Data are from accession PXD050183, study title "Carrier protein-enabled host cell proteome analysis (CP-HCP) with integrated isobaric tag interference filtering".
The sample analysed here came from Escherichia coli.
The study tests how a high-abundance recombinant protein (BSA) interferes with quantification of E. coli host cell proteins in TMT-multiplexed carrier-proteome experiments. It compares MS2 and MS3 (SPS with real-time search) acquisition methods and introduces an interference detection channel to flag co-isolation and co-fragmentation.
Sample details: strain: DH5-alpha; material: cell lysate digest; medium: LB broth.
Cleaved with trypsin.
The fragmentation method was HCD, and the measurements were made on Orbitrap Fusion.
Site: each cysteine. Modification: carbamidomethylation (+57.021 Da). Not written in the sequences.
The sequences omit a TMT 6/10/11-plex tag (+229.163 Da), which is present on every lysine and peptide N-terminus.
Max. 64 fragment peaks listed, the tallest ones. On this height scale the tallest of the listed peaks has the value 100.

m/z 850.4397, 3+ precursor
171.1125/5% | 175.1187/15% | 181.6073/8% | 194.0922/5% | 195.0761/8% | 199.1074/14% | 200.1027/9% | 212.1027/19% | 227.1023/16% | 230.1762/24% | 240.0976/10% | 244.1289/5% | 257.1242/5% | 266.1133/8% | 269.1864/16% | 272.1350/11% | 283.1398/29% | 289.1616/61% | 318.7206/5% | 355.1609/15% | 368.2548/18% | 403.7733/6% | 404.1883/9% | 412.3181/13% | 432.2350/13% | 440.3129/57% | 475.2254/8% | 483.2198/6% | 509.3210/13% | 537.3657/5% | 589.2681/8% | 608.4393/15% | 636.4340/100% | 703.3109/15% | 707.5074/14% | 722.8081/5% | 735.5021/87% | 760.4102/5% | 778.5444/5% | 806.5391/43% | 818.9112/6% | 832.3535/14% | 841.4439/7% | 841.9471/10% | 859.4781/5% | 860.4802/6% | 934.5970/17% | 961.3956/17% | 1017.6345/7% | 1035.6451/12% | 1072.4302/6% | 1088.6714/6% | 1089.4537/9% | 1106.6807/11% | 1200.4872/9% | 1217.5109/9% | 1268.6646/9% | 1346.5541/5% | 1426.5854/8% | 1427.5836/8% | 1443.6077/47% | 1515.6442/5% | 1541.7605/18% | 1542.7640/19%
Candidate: PLPVVAQTAPEQQEENNADNR (99%)
Molecular formula: C104[13C]4H174N31[15N]O39 | Monoisotopic mass: 2548.2720 Da | Mass error: +9.9 ppm | Explained intensity: 61% | Cleavages seen: 17 of 20 | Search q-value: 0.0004 | Protein match: Ribonuclease E (rne, P21513) | Position in protein: 769-789 | Taxon: Escherichia coli | Measured neutral mass: 2548.297 Da | Specificity: one end was not made by the enzyme | Residues the ladder does not order: P1-V4
Fragment assignments: 171.1125 [int. VA] | 175.1187 [y1] | 199.1074 [int. PE-CO] | 200.1027 [int. AQ] | 227.1023 [int. PE] | 257.1242 [int. QQ] | 272.1350 [y2-NH3] | 289.1616 [y2] | 355.1609 [int. PEQ] | 404.1883 [y3] | 475.2254 [y4] | 483.2198 [int. PEQQ] | 589.2681 [y5] | 636.4340 [b4] | 703.3109 [y6] | 735.5021 [b5] | 806.5391 [b6] | 832.3535 [y7] | 934.5970 [b7] | 961.3956 [y8] | 1017.6345 [b8-H2O] | 1035.6451 [b8] | 1072.4302 [y9-NH3] | 1088.6714 [b9-H2O] | 1089.4537 [y9] | 1106.6807 [b9] | 1200.4872 [y10-NH3] | 1217.5109 [y10] | 1346.5541 [y11] | 1426.5854 [y12-NH3] | 1427.5836 [y12-NH3 iso1] | 1443.6077 [y12]